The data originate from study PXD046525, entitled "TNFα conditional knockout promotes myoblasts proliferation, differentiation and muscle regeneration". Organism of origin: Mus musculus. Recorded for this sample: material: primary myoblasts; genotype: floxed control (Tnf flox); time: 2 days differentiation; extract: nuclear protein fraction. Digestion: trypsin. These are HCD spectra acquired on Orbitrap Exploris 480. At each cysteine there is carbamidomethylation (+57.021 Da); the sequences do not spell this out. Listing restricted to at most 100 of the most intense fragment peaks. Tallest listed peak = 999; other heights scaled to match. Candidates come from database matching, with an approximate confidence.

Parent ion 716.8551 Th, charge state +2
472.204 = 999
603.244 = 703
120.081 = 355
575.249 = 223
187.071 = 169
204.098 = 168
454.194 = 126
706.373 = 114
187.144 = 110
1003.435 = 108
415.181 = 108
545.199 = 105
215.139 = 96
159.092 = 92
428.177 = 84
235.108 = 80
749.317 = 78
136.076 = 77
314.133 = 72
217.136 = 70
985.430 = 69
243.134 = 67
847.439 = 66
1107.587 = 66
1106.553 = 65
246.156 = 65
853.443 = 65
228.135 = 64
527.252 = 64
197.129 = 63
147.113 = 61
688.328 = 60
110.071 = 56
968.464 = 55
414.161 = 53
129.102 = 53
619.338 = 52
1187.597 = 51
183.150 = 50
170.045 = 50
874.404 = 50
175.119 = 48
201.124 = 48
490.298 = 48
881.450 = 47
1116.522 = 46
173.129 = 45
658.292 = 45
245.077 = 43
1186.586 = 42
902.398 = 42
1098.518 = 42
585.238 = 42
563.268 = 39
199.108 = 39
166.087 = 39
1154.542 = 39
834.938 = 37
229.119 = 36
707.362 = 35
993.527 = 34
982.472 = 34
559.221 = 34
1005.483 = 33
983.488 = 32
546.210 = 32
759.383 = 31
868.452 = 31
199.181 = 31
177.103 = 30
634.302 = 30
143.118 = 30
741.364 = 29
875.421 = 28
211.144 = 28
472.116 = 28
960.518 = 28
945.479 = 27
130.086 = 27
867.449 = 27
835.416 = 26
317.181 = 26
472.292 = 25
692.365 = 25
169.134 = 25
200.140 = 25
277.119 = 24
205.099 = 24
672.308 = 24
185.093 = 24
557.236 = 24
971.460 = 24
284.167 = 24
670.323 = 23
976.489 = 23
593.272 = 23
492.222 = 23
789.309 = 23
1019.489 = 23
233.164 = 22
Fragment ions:
204.10 → y2 +NA
317.18 → y3 +I
215.14 → b2 +TI
575.25 → b5 +AEC
688.33 → b6 +L
759.38 → b7 +A
874.40 → b8 +D
1003.44 → b9 +E
1116.52 → b10 +L
187.07 → y2-NH3
197.13 → b2-H2O
557.24 → b5-H2O
670.32 → b6-H2O
741.36 → b7-H2O
985.43 → b9-H2O
1098.52 → b10-H2O
187.14 → a2
Candidates, best first:
1. TIAECLADELINA (prob. 99%)
PTMs: only the fixed ones
Chemical formula: C60H101N15O23S
Precursor error: +2.9 ppm
Share of listed intensity explained: 19%
Protein match: Small ribosomal subunit protein uS7 (Rps5, P97461)
Protein positions: 168-180
Taxon: Mus musculus
Observed mass: 1431.696 Da